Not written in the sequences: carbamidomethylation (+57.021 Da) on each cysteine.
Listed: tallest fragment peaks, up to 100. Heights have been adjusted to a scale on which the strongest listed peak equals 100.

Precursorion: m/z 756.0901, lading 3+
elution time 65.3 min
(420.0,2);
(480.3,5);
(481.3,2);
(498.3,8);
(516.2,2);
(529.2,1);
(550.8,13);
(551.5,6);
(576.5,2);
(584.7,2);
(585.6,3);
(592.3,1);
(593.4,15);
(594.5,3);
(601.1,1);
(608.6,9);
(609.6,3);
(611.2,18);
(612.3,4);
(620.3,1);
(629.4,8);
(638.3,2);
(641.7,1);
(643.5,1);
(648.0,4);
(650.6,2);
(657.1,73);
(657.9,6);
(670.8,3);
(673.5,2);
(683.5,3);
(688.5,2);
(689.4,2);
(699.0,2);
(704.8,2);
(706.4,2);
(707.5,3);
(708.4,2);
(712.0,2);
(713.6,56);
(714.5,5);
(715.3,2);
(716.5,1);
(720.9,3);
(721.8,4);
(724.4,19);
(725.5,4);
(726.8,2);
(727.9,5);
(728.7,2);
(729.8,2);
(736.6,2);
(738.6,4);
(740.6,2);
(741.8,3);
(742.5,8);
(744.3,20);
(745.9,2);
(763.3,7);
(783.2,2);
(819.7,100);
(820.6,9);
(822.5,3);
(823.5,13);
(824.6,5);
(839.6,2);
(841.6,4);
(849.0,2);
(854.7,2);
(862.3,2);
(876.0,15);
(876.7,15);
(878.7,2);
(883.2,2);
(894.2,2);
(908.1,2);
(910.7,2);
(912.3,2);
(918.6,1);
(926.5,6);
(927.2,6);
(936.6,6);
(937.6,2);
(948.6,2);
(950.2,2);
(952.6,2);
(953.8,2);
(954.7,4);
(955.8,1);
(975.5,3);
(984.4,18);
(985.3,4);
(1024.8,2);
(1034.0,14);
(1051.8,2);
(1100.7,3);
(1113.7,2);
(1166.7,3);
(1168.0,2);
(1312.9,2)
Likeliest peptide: EAVDTLIVIPN[Deamidated]DRILEIVDK
Conf.: near certain
Mods: deamidation on N11
Calculated monoisotopic mass: 2265.2468 Da
Precursor mass error: +0.7 ppm
Cleavages seen: 9 of 19
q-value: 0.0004
From protein: Cell division protein FtsZ (ftsZ, P17865)
Measured neutral mass: 2265.248 Da
Order not fixed by the main ion series: E1-A2, D4-T5, D12-K20
Peaks accounted for: 498.3 (b5-H2O), 550.8 (y9 2+), 608.6 (y10 2+), 611.2 (b6-H2O), 612.3 (b6-H2O M+1), 629.4 (b6), 657.1 (y11 2+), 713.6 (y12 2+), 724.4 (b7-H2O), 725.5 (b7-H2O M+1), 742.5 (b7), 819.7 (y14 2+), 823.5 (b8-H2O or b15-H2O 2+), 841.6 (b8), 876.0 (y15 2+), 936.6 (b9-H2O), 937.6 (b9-H2O M+1), 954.7 (b9), 955.8 (b9 M+1), 984.4 (y17 2+), 1034.0 (y18 2+), 1100.7 (y9), 1166.7 (b11)

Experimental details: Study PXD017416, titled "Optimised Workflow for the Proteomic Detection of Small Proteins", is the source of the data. Biological source: Bacillus subtilis subsp. subtilis str. 168. Experimental condition: strain: 168 trp+; material: cells (intracellular proteins); extract: Lys-C digest; method: LTQ Orbitrap Elite, CID. Fragmentation was carried out by CID. Low-resolution MS/MS; allow 0.5 m/z on fragment masses.